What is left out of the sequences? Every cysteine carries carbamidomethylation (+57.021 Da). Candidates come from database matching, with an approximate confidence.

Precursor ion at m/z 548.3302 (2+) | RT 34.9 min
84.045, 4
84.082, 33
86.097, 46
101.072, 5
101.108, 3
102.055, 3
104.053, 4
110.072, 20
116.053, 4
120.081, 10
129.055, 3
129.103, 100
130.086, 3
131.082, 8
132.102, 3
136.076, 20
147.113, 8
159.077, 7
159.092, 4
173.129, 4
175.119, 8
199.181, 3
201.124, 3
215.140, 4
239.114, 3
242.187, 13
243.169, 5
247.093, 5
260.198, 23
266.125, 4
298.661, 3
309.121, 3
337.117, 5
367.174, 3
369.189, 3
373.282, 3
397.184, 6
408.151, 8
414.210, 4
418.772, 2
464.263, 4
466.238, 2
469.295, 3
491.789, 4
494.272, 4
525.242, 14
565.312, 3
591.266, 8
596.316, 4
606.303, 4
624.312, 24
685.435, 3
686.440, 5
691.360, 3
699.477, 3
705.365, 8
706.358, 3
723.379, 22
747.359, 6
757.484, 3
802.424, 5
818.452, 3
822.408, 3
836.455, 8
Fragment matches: 132.102 = y1; 260.198 = y2; 373.282 = y3; 699.477 = y6; 418.772 = y7++; 469.295 = y8++; 159.077 = b2; 397.184 = b4; 525.242 = b5; 624.312 = b6; 723.379 = b7; 242.187 = y2-H2O; 243.169 = y2-NH3; 606.303 = b6-H2O; 705.365 = b7-H2O; 706.358 = b7-NH3; 818.452 = b8-H2O; 131.082 = a2; 369.189 = a4; 596.316 = a6; 367.174 = internal THQ; 464.263 = internal HQVV; 466.238 = internal THQV; 84.045 = imm Q-NH3; 84.082 = imm K-NH3; 86.097 = imm L/I; 101.072 = imm Q; 101.108 = imm K; 110.072 = imm H
Proposed sequence: SATHQVVLKL
Posterior probability: 99%
Calculated mass: 1094.6448 Da; Precursor mass error: +1.0 ppm; Matched intensity: 51%; Bond coverage: 8 of 9; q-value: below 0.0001; From protein: NADP-dependent oxidoreductase domain-containing protein (FUG_LOCUS416613, A0A4U9FBU3); Species: Gibberella zeae; Observed mass: 1094.646 Da; Stretches of unproven order: S1-A2

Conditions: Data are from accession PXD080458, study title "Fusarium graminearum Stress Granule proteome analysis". The sample is from Fusarium graminearum. Experimental condition: extract: stress granule-enriched fraction. The peptides result from digestion with trypsin. Note that the instrument was Q Exactive.